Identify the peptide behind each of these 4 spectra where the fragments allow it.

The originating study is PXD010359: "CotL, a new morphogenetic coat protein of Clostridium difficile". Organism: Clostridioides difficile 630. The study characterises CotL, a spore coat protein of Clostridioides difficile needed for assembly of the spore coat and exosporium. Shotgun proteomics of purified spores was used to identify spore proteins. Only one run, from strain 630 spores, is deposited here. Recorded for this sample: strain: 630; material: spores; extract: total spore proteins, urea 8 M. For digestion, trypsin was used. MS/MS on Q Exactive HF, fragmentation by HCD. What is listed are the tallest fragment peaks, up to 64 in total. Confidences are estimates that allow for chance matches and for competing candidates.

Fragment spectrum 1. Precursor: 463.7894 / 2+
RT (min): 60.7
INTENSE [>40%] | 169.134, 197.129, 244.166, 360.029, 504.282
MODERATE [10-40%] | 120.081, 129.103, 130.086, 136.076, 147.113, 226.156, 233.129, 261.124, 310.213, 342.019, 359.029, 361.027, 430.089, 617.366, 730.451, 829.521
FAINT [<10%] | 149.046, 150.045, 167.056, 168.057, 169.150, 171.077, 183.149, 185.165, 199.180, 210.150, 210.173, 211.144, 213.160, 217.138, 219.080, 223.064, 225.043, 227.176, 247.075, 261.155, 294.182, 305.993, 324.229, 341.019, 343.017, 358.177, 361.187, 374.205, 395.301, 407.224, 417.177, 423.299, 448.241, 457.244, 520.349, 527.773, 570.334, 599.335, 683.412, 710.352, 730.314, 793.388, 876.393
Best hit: PVILPYPK
Posterior probability: 99%
Intensity explained: 72%
What each peak is:
y1-H2O: 129.103
y1-NH3: 130.086
imm Y: 136.076
y1: 147.113
a2: 169.134
int. LP-CO: 183.149
int. VI-CO: 185.165
b2: 197.129
int. IL-CO: 199.180
int. LP: 211.144
int. VI: 213.160
y2-H2O: 226.156
int. IL: 227.176
int. PY-CO: 233.129
y2: 244.166
int. PY: 261.124
b3: 310.213
int. ILP: 324.229
int. PYP: 358.177
int. LPY: 374.205
a4: 395.301
b4: 423.299
y4: 504.282
b5: 520.349
y5: 617.366
b6: 683.412
y6: 730.451
y7: 829.521

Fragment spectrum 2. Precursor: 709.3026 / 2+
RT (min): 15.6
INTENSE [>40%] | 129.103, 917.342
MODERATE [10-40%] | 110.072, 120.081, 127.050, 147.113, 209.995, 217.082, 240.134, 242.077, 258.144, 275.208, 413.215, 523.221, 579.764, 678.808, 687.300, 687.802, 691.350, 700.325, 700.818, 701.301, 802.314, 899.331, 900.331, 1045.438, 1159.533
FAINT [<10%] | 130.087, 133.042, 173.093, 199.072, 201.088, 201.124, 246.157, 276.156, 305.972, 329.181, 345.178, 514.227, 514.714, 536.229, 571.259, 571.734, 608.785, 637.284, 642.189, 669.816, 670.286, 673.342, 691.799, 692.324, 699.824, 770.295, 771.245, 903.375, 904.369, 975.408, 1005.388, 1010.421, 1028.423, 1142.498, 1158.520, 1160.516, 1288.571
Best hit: [Carbamyl]-TDIKDDC[Carbamidomethyl]NHEK
Posterior probability: 90%
Intensity explained: 53%
What each peak is:
imm H: 110.072
y1-H2O: 129.103
y1-NH3: 130.087
imm C(cam): 133.042
y1: 147.113
b2-H2O: 242.077
y2-H2O: 258.144
y2: 276.156
a3: 345.178
y3: 413.215
y8-NH3(2+): 514.714
y8(2+): 523.221
b9(2+): 571.734
y9(2+): 579.764
y10(2+): 637.284
y6: 802.314
y7-H2O: 899.331
y7-H2O isotope: 900.331
y7: 917.342
b8: 1005.388
y8: 1045.438
y9: 1158.520

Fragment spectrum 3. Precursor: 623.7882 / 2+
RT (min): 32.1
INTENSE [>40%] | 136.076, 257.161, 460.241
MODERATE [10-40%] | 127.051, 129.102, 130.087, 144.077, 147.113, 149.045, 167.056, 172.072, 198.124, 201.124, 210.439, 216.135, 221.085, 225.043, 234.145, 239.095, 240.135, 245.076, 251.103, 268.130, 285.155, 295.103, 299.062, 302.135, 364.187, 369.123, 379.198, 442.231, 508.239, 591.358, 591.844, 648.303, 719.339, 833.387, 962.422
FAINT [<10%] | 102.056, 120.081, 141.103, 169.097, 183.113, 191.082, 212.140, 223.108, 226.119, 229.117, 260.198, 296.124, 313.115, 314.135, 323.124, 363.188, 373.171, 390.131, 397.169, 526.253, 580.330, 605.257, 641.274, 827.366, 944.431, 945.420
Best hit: [Carbamidomethyl]-NLENAGMPSEK
Posterior probability: 80%
Next best: another sequence or form - 20%
What each peak is:
imm E: 102.056
y1-H2O: 129.102
y1-NH3: 130.087
a1: 144.077
y1: 147.113
b1: 172.072
a2: 257.161
b2-NH3: 268.130
b2: 285.155
int. PSE-H2O: 296.124
int. PSE: 314.135
y3: 363.188
b3-NH3: 397.169
y4-H2O: 442.231
y4: 460.241
y6: 648.303
y7: 719.339
y8: 833.387
y9: 962.422

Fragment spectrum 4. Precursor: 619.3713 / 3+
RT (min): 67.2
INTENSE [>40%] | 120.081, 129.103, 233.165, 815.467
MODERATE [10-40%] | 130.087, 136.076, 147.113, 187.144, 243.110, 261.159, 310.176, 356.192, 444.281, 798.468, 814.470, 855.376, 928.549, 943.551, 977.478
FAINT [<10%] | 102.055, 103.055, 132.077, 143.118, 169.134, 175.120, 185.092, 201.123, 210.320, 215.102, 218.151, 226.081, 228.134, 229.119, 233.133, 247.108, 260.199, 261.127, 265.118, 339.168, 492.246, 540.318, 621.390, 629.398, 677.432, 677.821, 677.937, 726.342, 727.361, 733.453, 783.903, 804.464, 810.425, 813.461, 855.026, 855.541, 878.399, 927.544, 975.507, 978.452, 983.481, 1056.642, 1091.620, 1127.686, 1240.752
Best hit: FLNQLLALKGEK[Carbamidomethyl]PSLK
Posterior probability: 90%
Intensity explained: 64%
What each peak is:
imm E: 102.055
imm F: 120.081
y1-H2O: 129.103
y1-NH3: 130.087
y1: 147.113
int. PS: 185.092
int. SL: 201.123
int. LN: 228.134
a2: 233.165
int. NQ: 243.110
y2: 260.199
b2: 261.159
int. LNQ: 356.192
y4: 444.281
y5: 629.398
y12(2+): 677.432
y12(2+) isotope: 677.937
y14(2+): 798.468
y7: 815.467
y15(2+): 855.026
precursor(2+): 928.549
y8: 943.551
y9: 1056.642
y10: 1127.686
y11: 1240.752